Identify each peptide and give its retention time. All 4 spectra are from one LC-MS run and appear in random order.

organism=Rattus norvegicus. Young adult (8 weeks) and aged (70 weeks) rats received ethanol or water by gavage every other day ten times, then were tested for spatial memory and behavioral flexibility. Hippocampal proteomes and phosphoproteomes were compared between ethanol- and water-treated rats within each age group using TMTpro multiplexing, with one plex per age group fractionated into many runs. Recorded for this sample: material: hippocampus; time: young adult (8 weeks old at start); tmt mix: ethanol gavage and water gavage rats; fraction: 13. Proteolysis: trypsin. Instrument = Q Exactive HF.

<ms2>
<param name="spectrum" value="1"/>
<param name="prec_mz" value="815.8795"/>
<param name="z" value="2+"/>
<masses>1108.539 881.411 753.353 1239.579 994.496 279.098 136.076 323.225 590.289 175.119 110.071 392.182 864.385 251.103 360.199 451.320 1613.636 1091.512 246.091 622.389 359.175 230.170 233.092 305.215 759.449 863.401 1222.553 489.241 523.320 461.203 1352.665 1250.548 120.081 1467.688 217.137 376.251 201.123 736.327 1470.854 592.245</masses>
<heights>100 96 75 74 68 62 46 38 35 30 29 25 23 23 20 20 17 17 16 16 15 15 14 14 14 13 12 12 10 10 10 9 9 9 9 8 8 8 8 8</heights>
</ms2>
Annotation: 175.119 is y1 +R, 360.199 is y3 +AN, 489.241 is y4 +E, 590.289 is y5 +T, 753.353 is y6 +Y, 881.411 is y7 +Q, 994.496 is y8 +L, 1108.539 is y9 +N, 1239.579 is y10 +M, 1352.665 is y11 +I, 1467.688 is y12 +D, 279.098 is b2 +YD, 392.182 is b3 +I, 736.327 is y6-NH3, 863.401 is y7-H2O, 864.385 is y7-NH3, 1091.512 is y9-NH3, 1222.553 is y10-NH3, 251.103 is a2, 246.091 is internal MN, 359.175 is internal IMN, 136.076 is Y immonium
Rank 1: YDIMNLQYTEANR
Confidence in the match: confident, 99%
Retention time: 62.6 min

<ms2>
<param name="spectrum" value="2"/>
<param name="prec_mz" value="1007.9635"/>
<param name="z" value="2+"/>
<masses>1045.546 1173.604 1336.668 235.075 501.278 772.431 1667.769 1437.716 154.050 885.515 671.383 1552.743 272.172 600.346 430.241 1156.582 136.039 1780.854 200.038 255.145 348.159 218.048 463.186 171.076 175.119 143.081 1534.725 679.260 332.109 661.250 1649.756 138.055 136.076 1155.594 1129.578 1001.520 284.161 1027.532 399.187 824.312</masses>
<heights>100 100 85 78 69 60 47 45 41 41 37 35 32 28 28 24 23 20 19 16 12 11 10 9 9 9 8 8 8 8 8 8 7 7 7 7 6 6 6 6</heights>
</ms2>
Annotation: 175.119 is y1 +R, 272.172 is y2 +P, 430.241 is y4 +GT, 501.278 is y5 +A, 600.346 is y6 +V, 671.383 is y7 +A, 772.431 is y8 +T, 885.515 is y9 +L, 1045.546 is y10 +C(+57.02), 1173.604 is y11 +Q, 1336.668 is y12 +Y, 1437.716 is y13 +T, 1552.743 is y14 +D, 1667.769 is y15 +D, 1780.854 is y16 +I, 235.075 is b2 +SM(+15.99), 348.159 is b3 +I, 463.186 is b4 +D, 679.260 is b6 +DT, 255.145 is y2-NH3, 1027.532 is y10-H2O, 1155.594 is y11-H2O, 1156.582 is y11-NH3, 1534.725 is y14-H2O, 1649.756 is y15-H2O, 171.076 is b2-CH4SO, 284.161 is b3-CH4SO, 399.187 is b4-CH4SO, 661.250 is b6-H2O, 824.312 is b7-H2O, 332.109 is internal DDT, 136.076 is Y immonium
Rank 1: SM(+15.99)IDDTYQC(+57.02)LTAVAGTPR
Confidence in the match: confident, 99%
Retention time: 66.3 min

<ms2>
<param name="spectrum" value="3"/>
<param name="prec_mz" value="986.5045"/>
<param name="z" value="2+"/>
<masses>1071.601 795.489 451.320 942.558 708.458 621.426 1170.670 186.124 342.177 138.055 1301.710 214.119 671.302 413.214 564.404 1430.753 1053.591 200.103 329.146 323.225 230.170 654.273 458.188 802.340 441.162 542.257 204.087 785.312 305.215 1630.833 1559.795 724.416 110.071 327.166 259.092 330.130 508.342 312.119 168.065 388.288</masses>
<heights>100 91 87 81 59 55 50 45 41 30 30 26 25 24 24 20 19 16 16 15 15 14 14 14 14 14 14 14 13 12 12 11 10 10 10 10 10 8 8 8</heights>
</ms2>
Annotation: 451.320 is y1 +K(+304.21), 564.404 is y2 +L, 621.426 is y3 +G, 708.458 is y4 +S, 795.489 is y5 +S, 942.558 is y6 +F, 1071.601 is y7 +E, 1170.670 is y8 +V, 1301.710 is y9 +M, 1430.753 is y10 +E, 1559.795 is y11 +E, 1630.833 is y12 +A, 214.119 is b2 +NV, 342.177 is b3 +Q, 413.214 is b4 +A, 542.257 is b5 +E, 671.302 is b6 +E, 802.340 is b7 +M, 1053.591 is y7-H2O, 654.273 is b6-NH3, 785.312 is b7-NH3, 186.124 is a2, 200.103 is internal QA, 259.092 is internal EE, 312.119 is internal AEE-H2O, 329.146 is internal QAE, 330.130 is internal AEE, 458.188 is internal QAEE, 305.215 is whole tag
Rank 1: NVQAEEMVEFSSGLK(+304.21)
Confidence in the match: confident, 99%
Retention time: 77.0 min

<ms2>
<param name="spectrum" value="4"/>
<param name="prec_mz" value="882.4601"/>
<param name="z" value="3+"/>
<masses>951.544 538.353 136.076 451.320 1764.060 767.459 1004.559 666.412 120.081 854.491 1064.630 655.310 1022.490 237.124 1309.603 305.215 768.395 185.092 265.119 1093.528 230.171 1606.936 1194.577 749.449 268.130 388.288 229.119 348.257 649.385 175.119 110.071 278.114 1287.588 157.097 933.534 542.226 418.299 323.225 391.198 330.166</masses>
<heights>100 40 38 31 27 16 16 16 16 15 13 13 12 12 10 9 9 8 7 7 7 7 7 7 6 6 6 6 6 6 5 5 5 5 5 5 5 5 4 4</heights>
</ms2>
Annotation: 451.320 is y1 +K(+304.21), 538.353 is y2 +S, 666.412 is y3 +Q, 767.459 is y4 +T, 854.491 is y5 +S, 951.544 is y6 +P, 1064.630 is y7 +L, 265.119 is b2 +TY, 542.226 is b4 +YN, 655.310 is b5 +L, 768.395 is b6 +I, 649.385 is y3-NH3, 749.449 is y4-H2O, 933.534 is y6-H2O, 1287.588 is b11-H2O, 237.124 is a2, 157.097 is internal PS-CO, 185.092 is internal PS, 278.114 is internal YN, 330.166 is internal SEL, 391.198 is internal YNL, 120.081 is F immonium, 136.076 is Y immonium, 305.215 is whole tag
Rank 1: TYYNLISSFSELYLPSTQSK(+304.21)
Confidence in the match: confident, 99%
Retention time: 99.3 min